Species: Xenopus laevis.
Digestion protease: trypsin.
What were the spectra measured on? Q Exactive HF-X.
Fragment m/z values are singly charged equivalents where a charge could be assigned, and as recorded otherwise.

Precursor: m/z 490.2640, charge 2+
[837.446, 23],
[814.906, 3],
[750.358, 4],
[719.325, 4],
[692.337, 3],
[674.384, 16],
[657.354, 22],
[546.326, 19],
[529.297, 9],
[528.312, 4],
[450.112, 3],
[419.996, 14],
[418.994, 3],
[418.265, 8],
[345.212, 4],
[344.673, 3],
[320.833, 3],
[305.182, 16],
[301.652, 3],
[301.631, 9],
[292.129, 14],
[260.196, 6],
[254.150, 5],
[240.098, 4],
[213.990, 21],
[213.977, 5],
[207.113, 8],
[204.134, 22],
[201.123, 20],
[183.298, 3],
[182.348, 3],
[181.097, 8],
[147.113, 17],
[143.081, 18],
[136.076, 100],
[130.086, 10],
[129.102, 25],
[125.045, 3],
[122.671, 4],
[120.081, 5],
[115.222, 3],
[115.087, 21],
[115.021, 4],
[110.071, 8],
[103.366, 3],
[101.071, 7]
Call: AAYQQLTGK (confidence 99%)
Modifications: none
Precursor error: +0.0 ppm
Share of listed intensity explained: 72%
Bond coverage: 7 of 8
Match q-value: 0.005
Peak annotations:
[837.446, 23] y7,
[814.906, 3] ?,
[750.358, 4] ?,
[719.325, 4] ?,
[692.337, 3] ?,
[674.384, 16] y6,
[657.354, 22] y6-NH3,
[546.326, 19] y5,
[529.297, 9] y5-NH3,
[528.312, 4] y5-H2O,
[450.112, 3] ?,
[419.996, 14] ?,
[418.994, 3] ?,
[418.265, 8] y4,
[345.212, 4] ?,
[344.673, 3] ?,
[320.833, 3] ?,
[305.182, 16] y3,
[301.652, 3] ?,
[301.631, 9] ?,
[292.129, 14] int. YQ,
[260.196, 6] ?,
[254.150, 5] ?,
[240.098, 4] ?,
[213.990, 21] ?,
[213.977, 5] ?,
[207.113, 8] ?,
[204.134, 22] y2,
[201.123, 20] y4-NH3++,
[183.298, 3] ?,
[182.348, 3] ?,
[181.097, 8] ?,
[147.113, 17] y1,
[143.081, 18] b2,
[136.076, 100] Imm-Y,
[130.086, 10] y1-NH3,
[129.102, 25] y1-H2O,
[125.045, 3] ?,
[122.671, 4] ?,
[120.081, 5] ?,
[115.222, 3] ?,
[115.087, 21] a2,
[115.021, 4] ?,
[110.071, 8] ?,
[103.366, 3] ?,
[101.071, 7] Imm-Q